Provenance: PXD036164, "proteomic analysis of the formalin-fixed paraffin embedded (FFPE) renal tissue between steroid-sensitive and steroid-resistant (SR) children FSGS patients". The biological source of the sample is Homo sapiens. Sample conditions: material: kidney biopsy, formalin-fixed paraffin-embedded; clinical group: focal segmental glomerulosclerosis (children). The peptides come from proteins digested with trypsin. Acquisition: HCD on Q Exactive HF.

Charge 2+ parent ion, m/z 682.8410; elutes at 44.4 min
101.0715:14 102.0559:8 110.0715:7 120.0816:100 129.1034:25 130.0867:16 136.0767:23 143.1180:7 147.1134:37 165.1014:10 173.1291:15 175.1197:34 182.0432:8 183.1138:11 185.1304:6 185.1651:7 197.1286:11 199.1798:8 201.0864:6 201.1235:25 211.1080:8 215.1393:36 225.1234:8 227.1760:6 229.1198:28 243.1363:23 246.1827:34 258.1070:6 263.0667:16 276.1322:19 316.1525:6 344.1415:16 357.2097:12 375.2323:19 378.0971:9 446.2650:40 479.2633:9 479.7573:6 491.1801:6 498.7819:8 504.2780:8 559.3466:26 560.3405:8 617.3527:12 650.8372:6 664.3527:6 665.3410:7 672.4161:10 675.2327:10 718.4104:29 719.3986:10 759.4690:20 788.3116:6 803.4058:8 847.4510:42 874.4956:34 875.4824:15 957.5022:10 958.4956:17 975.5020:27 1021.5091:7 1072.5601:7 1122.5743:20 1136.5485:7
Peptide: [Formyl]-SLDM[Oxidation]DSIIAEVK - 0.85; other - 0.15
PTMs: formylation on the N-terminus and oxidation on M4; Molecular formula: C57H97N13O23S; Monoisotopic mass: 1363.6541 Da; Precursor mass error: +9.8 ppm; Explained intensity: 38%; Backbone bonds with an ion: 9 of 11; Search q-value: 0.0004; Species: Homo sapiens
Assignments:
102.0559,imm(E)
129.1034,y1-H2O
130.0867,y1-NH3
147.1134,y1
201.1235,a2
211.1080,b2-H2O
229.1198,b2
246.1827,y2
316.1525,a3
344.1415,b3
357.2097,y3-H2O
378.0971,internal DM[Oxidation]D
446.2650,y4
491.1801,b4
559.3466,y5
650.8372,prec-CH4SO^2
672.4161,y6
675.2327,b6-H2O
759.4690,y7
788.3116,b7-H2O
874.4956,y8
1021.5091,y9
1072.5601,y10-CH4SO
1136.5485,y10